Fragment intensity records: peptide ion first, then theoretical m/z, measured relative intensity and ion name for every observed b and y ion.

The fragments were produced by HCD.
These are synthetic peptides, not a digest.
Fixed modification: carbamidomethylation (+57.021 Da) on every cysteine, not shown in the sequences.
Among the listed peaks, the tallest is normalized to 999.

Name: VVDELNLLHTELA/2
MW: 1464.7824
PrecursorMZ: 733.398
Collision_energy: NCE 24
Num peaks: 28
199.144 755 b(2)
203.139 435 y(2)
314.171 253 b(3)
332.182 20 y(3)
433.229 42 y(4)
443.214 278 b(4)
517.287 15 b(9)++
556.298 144 b(5)
567.811 36 b(10)++
570.288 336 y(5)
632.333 581 b(11)++
634.330 11 y(11)++
670.341 93 b(6)
683.372 275 y(6)
683.864 21 y(12)++
688.875 194 b(12)++
783.425 140 b(7)
796.456 171 y(7)
896.509 76 b(8)
910.499 492 y(8)
1023.583 250 y(9)
1033.568 88 b(9)
1134.615 64 b(10)
1152.626 132 y(10)
1263.658 689 b(11)
1267.653 999 y(11)
1366.721 58 y(12)
1376.742 18 b(12)

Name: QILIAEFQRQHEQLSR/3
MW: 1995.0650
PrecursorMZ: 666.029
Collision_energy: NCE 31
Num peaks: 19
175.119 31 y(1)
242.150 102 b(2)
262.151 3 y(2)
355.234 53 b(3)
375.235 3 y(3)
385.201 10 y(6)++
468.318 4 b(4)
503.294 36 y(4)
527.281 22 y(8)++
591.310 37 y(9)++
632.336 31 y(5)
664.845 160 y(10)++
729.366 238 y(11)++
764.884 859 y(12)++
769.395 21 y(6)
821.426 570 y(13)++
877.968 999 y(14)++
897.454 17 y(7)
934.510 56 y(15)++

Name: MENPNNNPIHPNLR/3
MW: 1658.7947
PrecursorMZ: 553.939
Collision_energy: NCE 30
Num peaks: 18
175.119 536 y(1)
261.090 425 b(2)
288.203 999 y(2)
318.682 56 y(5)++
375.133 167 b(3)
423.751 166 y(7)++
480.772 46 y(8)++
499.299 586 y(4)
537.794 92 y(9)++
594.815 97 y(10)++
636.358 290 y(5)
643.342 831 y(11)++
686.807 65 b(12)++
700.363 319 y(12)++
749.442 38 y(6)
764.884 45 y(13)++
846.494 300 y(7)
1074.580 61 y(9)

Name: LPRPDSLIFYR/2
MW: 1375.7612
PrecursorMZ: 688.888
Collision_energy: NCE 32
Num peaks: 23
175.119 575 y(1)
211.144 59 b(2)
338.182 72 y(2)
367.245 308 b(3)
390.224 40 b(7)++
446.766 40 b(8)++
485.251 83 y(3)
505.769 44 y(8)++
520.300 30 b(9)++
579.325 701 b(5)
583.819 336 y(9)++
598.335 53 y(4)
601.832 14 b(10)++
632.346 228 y(10)++
666.357 74 b(6)
711.419 48 y(5)
779.441 254 b(7)
798.451 757 y(6)
892.525 414 b(8)
913.478 44 y(7)
1010.531 999 y(8)
1039.594 300 b(9)
1202.657 174 b(10)

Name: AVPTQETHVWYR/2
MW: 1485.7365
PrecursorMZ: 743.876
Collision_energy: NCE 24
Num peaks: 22
171.113 21 b(2)
175.119 9 y(1)
268.166 4 b(3)
338.182 10 y(2)
497.272 3 b(5)
524.262 26 y(3)
559.773 16 y(8)++
610.296 16 y(9)++
623.330 13 y(4)
626.314 2 b(6)
658.823 999 y(10)++
708.357 14 y(11)++
760.389 18 y(5)
861.437 21 y(6)
864.421 6 b(8)
963.489 16 b(9)
990.479 22 y(7)
1118.538 17 y(8)
1149.569 3 b(10)
1219.585 17 y(9)
1312.632 4 b(11)
1316.638 52 y(10)

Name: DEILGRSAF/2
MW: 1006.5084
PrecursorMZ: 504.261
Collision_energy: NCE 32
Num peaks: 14
166.086 121 y(1)
237.123 9 y(2)
245.077 696 b(2)
325.685 10 y(6)++
358.161 123 b(3)
382.227 10 y(7)++
471.245 5 b(4)
480.257 18 y(4)
537.278 669 y(5)
650.362 999 y(6)
684.367 19 b(6)
763.446 395 y(7)
771.400 18 b(7)
842.437 42 b(8)

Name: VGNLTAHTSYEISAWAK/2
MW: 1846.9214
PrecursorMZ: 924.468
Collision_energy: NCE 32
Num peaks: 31
136.074 163 Y immonium
147.113 751 y(1)
218.150 999 y(2)
271.140 817 b(3)
384.224 161 b(4)
404.229 563 y(3)
475.266 283 y(4)
485.272 143 b(5)
556.309 166 b(6)
562.298 526 y(5)
587.280 172 b(11)++
646.817 315 y(11)++
675.382 324 y(6)
693.368 401 b(7)
732.859 131 y(13)++
794.416 261 b(8)
804.425 109 y(7)
874.934 217 y(16)++
881.448 137 b(9)
967.488 143 y(8)
1044.511 143 b(10)
1054.520 431 y(9)
1155.568 895 y(10)
1173.553 768 b(11)
1286.638 357 b(12)
1292.627 918 y(11)
1363.664 567 y(12)
1373.670 184 b(13)
1444.707 403 b(14)
1464.712 507 y(13)
1630.786 160 b(15)

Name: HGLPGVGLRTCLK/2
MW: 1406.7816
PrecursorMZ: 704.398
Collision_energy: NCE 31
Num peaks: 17
147.113 45 y(1)
195.088 583 b(2)
308.172 758 b(3)
550.816 160 y(10)++
561.314 32 b(6)
574.803 27 b(11)++
607.358 92 y(11)++
618.336 14 b(7)
631.345 63 b(12)++
635.869 76 y(12)++
847.482 87 y(7)
946.550 16 y(8)
1003.572 61 y(9)
1100.625 999 y(10)
1213.708 95 y(11)
1261.683 18 b(12)
1270.730 137 y(12)

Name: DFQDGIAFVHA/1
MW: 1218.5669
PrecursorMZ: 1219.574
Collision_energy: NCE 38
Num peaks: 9
227.114 999 y(2)
263.103 152 b(2)
326.182 127 y(3)
391.161 150 b(3)
473.251 58 y(4)
506.188 37 b(4)
563.210 167 b(5)
676.294 53 b(6)
747.331 69 b(7)